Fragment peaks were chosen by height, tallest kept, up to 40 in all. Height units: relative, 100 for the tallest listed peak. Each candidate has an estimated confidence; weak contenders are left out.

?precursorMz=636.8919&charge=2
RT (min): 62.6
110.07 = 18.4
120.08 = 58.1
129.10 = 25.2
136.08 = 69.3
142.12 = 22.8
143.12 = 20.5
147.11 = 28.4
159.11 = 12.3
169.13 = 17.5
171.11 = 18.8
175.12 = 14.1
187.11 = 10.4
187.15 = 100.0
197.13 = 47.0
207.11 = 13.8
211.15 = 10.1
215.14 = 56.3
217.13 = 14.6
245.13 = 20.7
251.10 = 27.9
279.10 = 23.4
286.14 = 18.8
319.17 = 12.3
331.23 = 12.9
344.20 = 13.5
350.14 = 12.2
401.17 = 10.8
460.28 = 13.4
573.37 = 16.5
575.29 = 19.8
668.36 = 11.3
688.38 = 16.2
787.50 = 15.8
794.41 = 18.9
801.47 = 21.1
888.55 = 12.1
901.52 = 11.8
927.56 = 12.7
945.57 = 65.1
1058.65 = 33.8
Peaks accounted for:
y1-18	129.10
int IG-28	143.12
y1	147.11
int IG	171.11
a2	187.15
b2-18	197.13
b2	215.14
y3	331.23
y4	460.28
y5	573.37
y7	787.50
y8	888.55
y9-18	927.56
y9	945.57
y10	1058.65
Candidates:
#1 ITIGTTILEAIK (99%)
Formula: C58H105N13O18
Monoisotopic mass: 1271.7701 Da
Intensity explained: 49%
Cleavages seen: 8 of 11
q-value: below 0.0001
Precursor neutral mass: 1271.769 Da

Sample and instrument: The peptides come from proteins digested with trypsin. The method of fragmentation was HCD.